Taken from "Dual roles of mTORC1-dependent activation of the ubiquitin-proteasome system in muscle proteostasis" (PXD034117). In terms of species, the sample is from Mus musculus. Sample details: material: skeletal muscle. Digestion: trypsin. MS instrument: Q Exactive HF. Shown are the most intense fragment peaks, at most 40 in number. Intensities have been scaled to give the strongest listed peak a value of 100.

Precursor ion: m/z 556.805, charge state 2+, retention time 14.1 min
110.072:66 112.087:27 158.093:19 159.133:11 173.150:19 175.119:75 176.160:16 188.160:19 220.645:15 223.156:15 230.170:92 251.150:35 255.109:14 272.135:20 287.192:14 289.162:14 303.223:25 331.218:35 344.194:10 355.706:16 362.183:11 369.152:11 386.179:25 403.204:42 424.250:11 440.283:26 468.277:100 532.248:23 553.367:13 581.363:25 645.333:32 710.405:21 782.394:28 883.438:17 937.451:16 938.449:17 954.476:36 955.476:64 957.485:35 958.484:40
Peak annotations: 110.072 = H immonium; 112.087 = R-NH3 immonium; 158.093 = y1-NH3; 175.119 = y1; 223.156 = int(HL-CO); 230.170 = whole tag; 251.150 = int(HL); 272.135 = y2-NH3; 289.162 = y2; 303.223 = a1; 331.218 = b1; 355.706 = b4++; 386.179 = y3-NH3; 403.204 = y3; 440.283 = a2; 468.277 = b2; 532.248 = y4; 553.367 = a3; 581.363 = b3; 645.333 = y5; 710.405 = b4; 782.394 = y6
Peptide candidates:
* (tmt)-THLENNR | 0.99
Calculated monoisotopic mass: 1111.5937 Da; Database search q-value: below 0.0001; From protein: 26S proteasome non-ATPase regulatory subunit 2 (Psmd2, Q8VDM4); Residues: 351-357; Observed mass: 1111.595 Da; Order taken from the database: none